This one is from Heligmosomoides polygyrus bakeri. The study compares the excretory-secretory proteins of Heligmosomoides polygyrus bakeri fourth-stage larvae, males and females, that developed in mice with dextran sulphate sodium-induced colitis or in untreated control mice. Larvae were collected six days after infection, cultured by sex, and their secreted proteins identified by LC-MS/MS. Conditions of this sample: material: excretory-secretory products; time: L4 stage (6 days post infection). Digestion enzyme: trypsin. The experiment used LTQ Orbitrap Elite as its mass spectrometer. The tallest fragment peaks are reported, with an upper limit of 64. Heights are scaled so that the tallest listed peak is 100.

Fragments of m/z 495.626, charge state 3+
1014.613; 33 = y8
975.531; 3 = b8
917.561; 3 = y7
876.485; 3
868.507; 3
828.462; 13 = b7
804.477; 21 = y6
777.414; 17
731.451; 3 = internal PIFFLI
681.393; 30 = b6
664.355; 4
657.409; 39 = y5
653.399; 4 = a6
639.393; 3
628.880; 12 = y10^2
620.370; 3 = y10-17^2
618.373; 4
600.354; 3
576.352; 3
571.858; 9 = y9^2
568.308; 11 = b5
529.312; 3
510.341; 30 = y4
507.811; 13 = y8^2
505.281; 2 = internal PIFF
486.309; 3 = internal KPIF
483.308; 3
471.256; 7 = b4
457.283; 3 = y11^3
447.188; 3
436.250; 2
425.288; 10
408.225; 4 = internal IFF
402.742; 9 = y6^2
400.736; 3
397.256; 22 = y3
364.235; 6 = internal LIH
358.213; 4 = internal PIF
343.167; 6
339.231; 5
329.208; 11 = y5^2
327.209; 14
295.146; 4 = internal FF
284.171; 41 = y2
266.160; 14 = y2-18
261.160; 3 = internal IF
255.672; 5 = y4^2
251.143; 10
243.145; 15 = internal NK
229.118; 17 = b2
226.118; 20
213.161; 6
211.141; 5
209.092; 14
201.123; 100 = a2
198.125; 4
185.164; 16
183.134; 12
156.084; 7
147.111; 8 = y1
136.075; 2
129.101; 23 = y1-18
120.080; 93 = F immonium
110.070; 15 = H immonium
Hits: {"DLNKPIFFLIHK": "99%"}
Modifications: none
Molecular formula: C73H113N17O16
Monoisotopic mass: 1483.8551 Da
Share of listed intensity explained: 78%
Backbone bonds with an ion: 11 of 11
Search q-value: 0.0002